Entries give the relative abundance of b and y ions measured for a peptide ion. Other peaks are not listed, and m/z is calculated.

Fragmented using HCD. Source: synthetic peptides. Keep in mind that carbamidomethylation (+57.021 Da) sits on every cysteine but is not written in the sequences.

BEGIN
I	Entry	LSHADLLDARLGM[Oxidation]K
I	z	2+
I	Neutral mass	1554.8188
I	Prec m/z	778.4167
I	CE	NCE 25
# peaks
147.113 : 6.0 "y1"
338.182 : 31.0 "b3"
409.219 : 27.0 "b4"
464.254 : 10.0 "y4"
524.246 : 34.0 "b5"
620.355 : 7.0 "y5"
637.330 : 29.0 "b6"
678.359 : 100.0 "y12^2"
691.392 : 69.0 "y6"
705.364 : 31.0 "b13^2"
721.875 : 27.0 "y13^2"
750.414 : 19.0 "b7"
806.419 : 37.0 "y7"
865.441 : 51.0 "b8"
919.503 : 25.0 "y8"
1032.587 : 31.0 "y9"
1092.580 : 11.0 "b10"
1147.614 : 38.0 "y10"
1218.651 : 31.0 "y11"
END

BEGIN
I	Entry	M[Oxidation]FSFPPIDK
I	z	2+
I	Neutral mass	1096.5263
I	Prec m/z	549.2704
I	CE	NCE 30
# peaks
147.113 : 10.0 "y1"
262.140 : 16.0 "y2"
285.168 : 5.0 "y5^2"
295.111 : 37.0 "b2"
375.224 : 2.0 "y3"
382.143 : 13.0 "b3"
472.277 : 20.0 "y4"
529.212 : 1.0 "b4"
569.329 : 100.0 "y5"
716.398 : 23.0 "y6"
803.430 : 41.0 "y7"
950.498 : 11.0 "y8"
END

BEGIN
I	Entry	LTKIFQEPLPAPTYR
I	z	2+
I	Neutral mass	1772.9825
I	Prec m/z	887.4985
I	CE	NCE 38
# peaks
175.119 : 11.0 "y1"
215.139 : 6.0 "b2"
338.182 : 3.0 "y2"
343.234 : 12.0 "b3"
456.318 : 25.0 "b4"
536.283 : 14.0 "y4"
603.386 : 4.0 "b5"
607.320 : 3.0 "y5"
704.373 : 30.0 "y6"
817.457 : 4.0 "y7"
914.509 : 100.0 "y8"
1043.552 : 21.0 "y9"
1171.611 : 19.0 "y10"
1318.679 : 44.0 "y11"
1431.763 : 13.0 "y12"
1559.858 : 2.0 "y13"
END

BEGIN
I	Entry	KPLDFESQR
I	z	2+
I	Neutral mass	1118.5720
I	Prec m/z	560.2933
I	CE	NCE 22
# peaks
175.119 : 6.0 "y1"
226.155 : 17.0 "b2"
339.239 : 7.0 "b3"
390.210 : 13.0 "y3"
454.266 : 23.0 "b4"
473.237 : 1.0 "b8^2"
496.246 : 100.0 "y8^2"
519.252 : 5.0 "y4"
601.334 : 3.0 "b5"
666.321 : 28.0 "y5"
730.377 : 9.0 "b6"
781.348 : 21.0 "y6"
894.432 : 29.0 "y7"
945.468 : 3.0 "b8"
991.484 : 68.0 "y8"
END

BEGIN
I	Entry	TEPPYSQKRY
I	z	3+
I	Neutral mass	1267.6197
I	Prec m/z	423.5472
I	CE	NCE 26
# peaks
231.098 : 12.0 "b2"
422.719 : 1.0 "y6^2"
471.246 : 15.0 "y7^2"
519.772 : 100.0 "y8^2"
681.368 : 1.0 "y5"
941.484 : 3.0 "y7"
END

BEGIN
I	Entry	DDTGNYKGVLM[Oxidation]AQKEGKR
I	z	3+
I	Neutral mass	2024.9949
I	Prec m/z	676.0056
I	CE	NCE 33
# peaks
175.119 : 63.0 "y1"
231.061 : 73.0 "b2"
303.214 : 4.0 "y2"
309.190 : 9.0 "y5^2"
332.109 : 19.0 "b3"
360.235 : 54.0 "y3"
373.219 : 8.0 "y6^2"
389.130 : 7.0 "b4"
408.738 : 20.0 "y7^2"
475.714 : 3.0 "b9^2"
482.256 : 20.0 "y8^2"
489.278 : 68.0 "y4"
503.173 : 10.0 "b5"
532.256 : 2.0 "b10^2"
538.798 : 22.0 "y9^2"
588.332 : 7.0 "y10^2"
616.843 : 60.0 "y11^2"
617.373 : 100.0 "y5"
666.237 : 15.0 "b6"
680.890 : 61.0 "y12^2"
745.432 : 43.0 "y6"
762.422 : 29.0 "y13^2"
816.469 : 87.0 "y7"
819.443 : 17.0 "y14^2"
847.954 : 39.0 "y15^2"
851.353 : 16.0 "b8"
898.478 : 23.0 "y16^2"
926.449 : 4.0 "b17^2"
950.421 : 26.0 "b9"
963.504 : 16.0 "y8"
1063.505 : 11.0 "b10"
1076.588 : 9.0 "y9"
1232.678 : 11.0 "y11"
END

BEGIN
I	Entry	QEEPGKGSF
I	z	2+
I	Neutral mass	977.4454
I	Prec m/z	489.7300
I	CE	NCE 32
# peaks
166.086 : 27.0 "y1"
253.118 : 9.0 "y2"
258.108 : 11.0 "b2"
296.658 : 33.0 "y6^2"
310.140 : 3.0 "y3"
387.151 : 5.0 "b3"
407.190 : 13.0 "b8^2"
438.235 : 11.0 "y4"
495.256 : 23.0 "y5"
592.309 : 100.0 "y6"
721.352 : 7.0 "y7"
813.374 : 2.0 "b8"
850.394 : 2.0 "y8"
END

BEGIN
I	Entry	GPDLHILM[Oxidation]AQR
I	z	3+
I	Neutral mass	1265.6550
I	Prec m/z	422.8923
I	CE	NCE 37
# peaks
155.081 : 46.9 "b2"
175.119 : 84.4 "y1"
261.129 : 9.4 "y4^2"
270.108 : 31.2 "b3"
303.178 : 28.1 "y2"
374.215 : 100.0 "y3"
383.193 : 6.2 "b4"
442.742 : 37.5 "y7^2"
520.251 : 34.4 "b5"
521.250 : 62.5 "y4"
556.798 : 6.2 "y9^2"
605.324 : 9.4 "y10^2"
633.336 : 12.5 "b6"
634.334 : 84.4 "y5"
747.418 : 50.0 "y6"
884.477 : 3.1 "y7"
END

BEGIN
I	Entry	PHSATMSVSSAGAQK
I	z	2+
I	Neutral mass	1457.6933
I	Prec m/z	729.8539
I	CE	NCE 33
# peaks
147.113 : 9.0 "y1"
235.119 : 100.0 "b2"
275.171 : 5.0 "y2"
322.151 : 6.0 "b3"
346.208 : 2.0 "y3"
393.188 : 2.0 "b4"
403.230 : 16.0 "y4"
474.267 : 7.0 "y5"
494.236 : 2.0 "b5"
561.299 : 8.0 "y6"
625.276 : 2.0 "b6"
648.331 : 18.0 "y7"
681.328 : 30.0 "y14^2"
712.308 : 8.0 "b7"
747.400 : 5.0 "y8"
811.377 : 2.0 "b8"
834.432 : 15.0 "y9"
898.409 : 2.0 "b9"
965.472 : 10.0 "y10"
1066.520 : 16.0 "y11"
1113.499 : 2.0 "b12"
1137.557 : 15.0 "y12"
1184.536 : 5.0 "b13"
1224.589 : 44.0 "y13"
1361.648 : 2.0 "y14"
END

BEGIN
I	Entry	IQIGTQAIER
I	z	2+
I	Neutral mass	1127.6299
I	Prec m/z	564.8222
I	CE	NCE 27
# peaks
175.119 : 3.0 "y1"
242.150 : 100.0 "b2"
304.162 : 4.0 "y2"
355.234 : 9.0 "b3"
412.255 : 1.0 "b4"
417.246 : 3.0 "y3"
444.251 : 5.0 "y8^2"
488.283 : 6.0 "y4"
508.280 : 7.0 "y9^2"
616.341 : 5.0 "y5"
717.389 : 6.0 "y6"
774.410 : 44.0 "y7"
887.495 : 74.0 "y8"
1015.553 : 2.0 "y9"
END